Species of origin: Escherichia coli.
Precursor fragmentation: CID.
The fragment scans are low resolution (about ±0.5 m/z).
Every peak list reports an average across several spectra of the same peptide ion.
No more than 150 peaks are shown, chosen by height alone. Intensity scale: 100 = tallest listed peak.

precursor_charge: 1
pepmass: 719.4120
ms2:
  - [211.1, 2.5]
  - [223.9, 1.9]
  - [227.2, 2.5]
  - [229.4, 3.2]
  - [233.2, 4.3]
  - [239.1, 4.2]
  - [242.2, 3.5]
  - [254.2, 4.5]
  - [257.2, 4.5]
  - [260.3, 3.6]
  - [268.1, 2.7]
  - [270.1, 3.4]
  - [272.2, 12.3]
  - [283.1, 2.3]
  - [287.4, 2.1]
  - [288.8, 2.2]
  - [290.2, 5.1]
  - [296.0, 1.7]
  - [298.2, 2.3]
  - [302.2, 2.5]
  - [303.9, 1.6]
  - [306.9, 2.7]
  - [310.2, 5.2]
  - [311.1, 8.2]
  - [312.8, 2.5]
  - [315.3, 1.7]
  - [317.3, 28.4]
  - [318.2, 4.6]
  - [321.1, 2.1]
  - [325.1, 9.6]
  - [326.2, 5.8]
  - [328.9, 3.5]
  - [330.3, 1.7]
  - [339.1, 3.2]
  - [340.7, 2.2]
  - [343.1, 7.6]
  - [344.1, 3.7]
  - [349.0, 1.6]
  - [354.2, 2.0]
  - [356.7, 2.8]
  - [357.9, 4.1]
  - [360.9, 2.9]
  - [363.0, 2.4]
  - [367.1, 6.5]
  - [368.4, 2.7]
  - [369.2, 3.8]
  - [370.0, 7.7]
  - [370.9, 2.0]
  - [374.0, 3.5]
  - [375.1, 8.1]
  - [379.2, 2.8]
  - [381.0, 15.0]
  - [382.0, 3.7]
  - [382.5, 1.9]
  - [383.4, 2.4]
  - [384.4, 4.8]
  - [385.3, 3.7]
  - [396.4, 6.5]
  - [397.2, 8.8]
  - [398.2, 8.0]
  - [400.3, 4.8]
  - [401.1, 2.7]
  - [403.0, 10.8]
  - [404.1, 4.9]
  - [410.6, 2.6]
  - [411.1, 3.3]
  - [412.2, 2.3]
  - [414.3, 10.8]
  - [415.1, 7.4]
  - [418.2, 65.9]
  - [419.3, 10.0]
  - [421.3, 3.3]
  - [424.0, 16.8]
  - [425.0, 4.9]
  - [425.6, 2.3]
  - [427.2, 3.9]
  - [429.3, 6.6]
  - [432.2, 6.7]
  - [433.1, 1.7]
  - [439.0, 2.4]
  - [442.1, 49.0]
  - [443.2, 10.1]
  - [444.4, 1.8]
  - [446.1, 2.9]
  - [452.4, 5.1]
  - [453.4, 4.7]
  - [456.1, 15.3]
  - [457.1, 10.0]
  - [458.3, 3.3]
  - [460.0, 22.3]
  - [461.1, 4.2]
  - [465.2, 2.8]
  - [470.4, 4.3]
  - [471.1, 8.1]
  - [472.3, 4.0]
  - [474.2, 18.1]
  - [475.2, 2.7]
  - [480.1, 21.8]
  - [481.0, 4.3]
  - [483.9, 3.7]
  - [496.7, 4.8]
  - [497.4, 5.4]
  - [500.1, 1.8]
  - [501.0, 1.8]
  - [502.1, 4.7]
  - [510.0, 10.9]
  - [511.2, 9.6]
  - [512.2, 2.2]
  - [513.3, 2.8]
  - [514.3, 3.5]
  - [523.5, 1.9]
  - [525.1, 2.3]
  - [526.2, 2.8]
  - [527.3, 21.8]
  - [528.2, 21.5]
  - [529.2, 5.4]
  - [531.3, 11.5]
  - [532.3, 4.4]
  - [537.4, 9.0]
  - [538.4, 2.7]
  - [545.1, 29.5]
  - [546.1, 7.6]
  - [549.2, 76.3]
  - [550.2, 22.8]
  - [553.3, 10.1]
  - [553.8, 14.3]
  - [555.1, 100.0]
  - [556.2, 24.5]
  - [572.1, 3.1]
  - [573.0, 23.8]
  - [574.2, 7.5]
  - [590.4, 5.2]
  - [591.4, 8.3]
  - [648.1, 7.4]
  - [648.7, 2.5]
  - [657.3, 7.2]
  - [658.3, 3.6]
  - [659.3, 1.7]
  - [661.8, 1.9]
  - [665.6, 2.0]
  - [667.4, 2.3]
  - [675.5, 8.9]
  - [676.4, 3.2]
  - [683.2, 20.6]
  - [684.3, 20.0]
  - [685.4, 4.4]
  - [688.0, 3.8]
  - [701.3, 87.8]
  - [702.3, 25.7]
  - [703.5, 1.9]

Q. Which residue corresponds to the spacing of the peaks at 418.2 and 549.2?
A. Delta = 131.0; match: methionine (M) (residue mass 131.0).

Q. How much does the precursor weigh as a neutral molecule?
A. Evaluating 1 × (m/z − 1.00728) gives 718.405 Da.

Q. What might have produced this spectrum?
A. AVMTGLK - 0.99

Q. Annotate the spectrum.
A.
* 418.2 = y4
* 549.2 = y5
* 403.0 = b4
* 460.0 = b5
* 531.3 = y5-H2O
* 442.1 = b5-H2O
* 555.1 = b6-H2O
* 375.1 = a4
* 701.3 = p-H2O
* 419.3 = y4 13C
* 443.2 = b5-H2O 13C
* 461.1 = b5 13C
* 532.3 = y5-H2O 13C
* 550.2 = y5 13C
* 556.2 = b6-H2O 13C

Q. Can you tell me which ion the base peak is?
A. m/z 555.1 is assigned as b6-H2O, that is, the first 6 residues (AVMTGL), charge 1+ after loss of water.

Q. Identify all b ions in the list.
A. b4 and b5.

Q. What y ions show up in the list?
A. y4 and y5.

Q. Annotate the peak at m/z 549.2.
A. What appears at m/z 549.2 is y5, namely the last 5 residues (MTGLK), charge 1+.